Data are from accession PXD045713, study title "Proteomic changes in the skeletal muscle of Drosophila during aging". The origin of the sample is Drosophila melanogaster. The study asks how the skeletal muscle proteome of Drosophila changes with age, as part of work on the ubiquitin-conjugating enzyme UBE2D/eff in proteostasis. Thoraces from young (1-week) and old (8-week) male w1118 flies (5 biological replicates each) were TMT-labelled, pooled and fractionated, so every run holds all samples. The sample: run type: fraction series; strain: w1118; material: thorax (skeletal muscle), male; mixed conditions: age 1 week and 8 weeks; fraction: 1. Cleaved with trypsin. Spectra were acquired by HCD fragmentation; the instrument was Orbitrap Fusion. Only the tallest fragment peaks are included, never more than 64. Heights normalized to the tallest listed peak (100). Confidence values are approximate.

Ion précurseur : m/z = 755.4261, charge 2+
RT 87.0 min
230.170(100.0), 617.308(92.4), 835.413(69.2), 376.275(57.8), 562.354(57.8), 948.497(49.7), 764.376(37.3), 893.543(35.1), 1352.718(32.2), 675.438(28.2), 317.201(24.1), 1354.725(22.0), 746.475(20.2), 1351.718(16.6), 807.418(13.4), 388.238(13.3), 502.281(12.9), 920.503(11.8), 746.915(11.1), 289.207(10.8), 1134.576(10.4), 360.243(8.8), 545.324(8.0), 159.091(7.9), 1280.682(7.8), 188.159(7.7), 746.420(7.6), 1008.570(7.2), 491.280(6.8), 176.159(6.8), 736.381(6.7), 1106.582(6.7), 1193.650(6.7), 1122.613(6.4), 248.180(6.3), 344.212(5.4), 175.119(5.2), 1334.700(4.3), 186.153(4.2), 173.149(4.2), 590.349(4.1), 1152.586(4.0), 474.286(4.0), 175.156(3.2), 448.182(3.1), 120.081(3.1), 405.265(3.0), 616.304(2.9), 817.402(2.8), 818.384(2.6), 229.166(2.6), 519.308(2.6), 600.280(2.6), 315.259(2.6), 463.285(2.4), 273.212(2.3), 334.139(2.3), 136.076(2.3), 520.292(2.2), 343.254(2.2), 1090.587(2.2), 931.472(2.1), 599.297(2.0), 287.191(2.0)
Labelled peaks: y1 +K[+229.1629] = 376.275; y2 +W = 562.354; y3 +L = 675.438; y4 +A = 746.475; y5 +F = 893.543; y6 +D = 1008.570; y7 +N = 1122.613; y8 +A = 1193.650; b1 +[+229.1629]-S = 317.201; b2 +A = 388.238; b3 +N = 502.281; b4 +D = 617.308; b5 +F = 764.376; b6 +A = 835.413; b7 +L = 948.497; b8 +W = 1134.576; y2-NH3 = 545.324; b4-H2O = 599.297; b4-NH3 = 600.280; b6-H2O = 817.402; b6-NH3 = 818.384; b7-NH3 = 931.472; a1 = 289.207; a2 = 360.243; a3 = 474.286; a5 = 736.381; a6 = 807.418; a7 = 920.503; a8 = 1106.582; prec-H2O²⁺ = 746.420; prec-NH3²⁺ = 746.915; int DFA = 334.139; int ANDF = 448.182; imm(F) = 120.081; imm(W) = 159.091; whole tag = 230.170
Putative IDs: {"[+229.1629]-SANDFALWK[+229.1629]": "99%"}
Formula: C65[13C]8H110N14[15N]2O18
Precursor mass error: -1.1 ppm
Species: Drosophila melanogaster